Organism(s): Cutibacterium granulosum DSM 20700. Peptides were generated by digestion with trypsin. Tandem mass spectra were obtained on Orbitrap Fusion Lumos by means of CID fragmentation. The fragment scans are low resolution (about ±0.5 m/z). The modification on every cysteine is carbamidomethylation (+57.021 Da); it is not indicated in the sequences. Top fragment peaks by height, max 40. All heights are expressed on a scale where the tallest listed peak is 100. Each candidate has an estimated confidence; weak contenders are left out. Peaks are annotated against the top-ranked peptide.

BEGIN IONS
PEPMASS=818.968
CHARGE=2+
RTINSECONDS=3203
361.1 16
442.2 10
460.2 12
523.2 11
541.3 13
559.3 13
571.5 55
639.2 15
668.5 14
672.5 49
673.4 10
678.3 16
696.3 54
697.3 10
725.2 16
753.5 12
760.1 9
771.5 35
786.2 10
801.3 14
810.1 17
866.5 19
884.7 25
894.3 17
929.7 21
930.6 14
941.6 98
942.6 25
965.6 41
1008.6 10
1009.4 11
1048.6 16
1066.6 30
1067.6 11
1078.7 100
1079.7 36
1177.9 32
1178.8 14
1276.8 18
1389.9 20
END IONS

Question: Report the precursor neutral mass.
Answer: The neutral mass is 1635.921 Da, from (m/z − 1.00728) × 2.

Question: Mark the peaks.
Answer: 571.5 [y5+], 672.5 [y6+], 771.5 [y7+], 884.7 [y8+], 941.6 [y9+], 1078.7 [y10+], 1177.9 [y11+], 1276.8 [y12+], 725.2 [y14++], 361.1 [b4+], 460.2 [b5+], 559.3 [b6+], 696.3 [b7+], 866.5 [b9+], 965.6 [b10+], 1066.6 [b11+], 1389.9 [b14+], 442.2 [b5-H2O+], 541.3 [b6-H2O+], 678.3 [b7-H2O+], 1048.6 [b11-H2O+], 668.5 [a7+], 639.2 [y12++ or b13++], 753.5 [b8+ or y7-H2O+], 810.1 [prec-H2O++], 673.4 [y6+ isotope], 697.3 [b7+ isotope], 942.6 [y9+ isotope], 1067.6 [b11+ isotope], 1079.7 [y10+ isotope], 1178.8 [y11+ isotope]

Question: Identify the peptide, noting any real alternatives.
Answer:
#1 TSGDVVHGLVTPLLTK | confident, 99%

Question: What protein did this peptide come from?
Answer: Tyrosine--tRNA ligase (tyrS, U1F7P7), residues 208 to 223.

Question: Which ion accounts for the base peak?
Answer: m/z 1078.7 is labelled y10+, which refers to the last 10 residues (HGLVTPLLTK), charge 1+.

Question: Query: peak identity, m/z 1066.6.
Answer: m/z 1066.6 is b11+: the first 11 residues (TSGDVVHGLVT), charge 1+.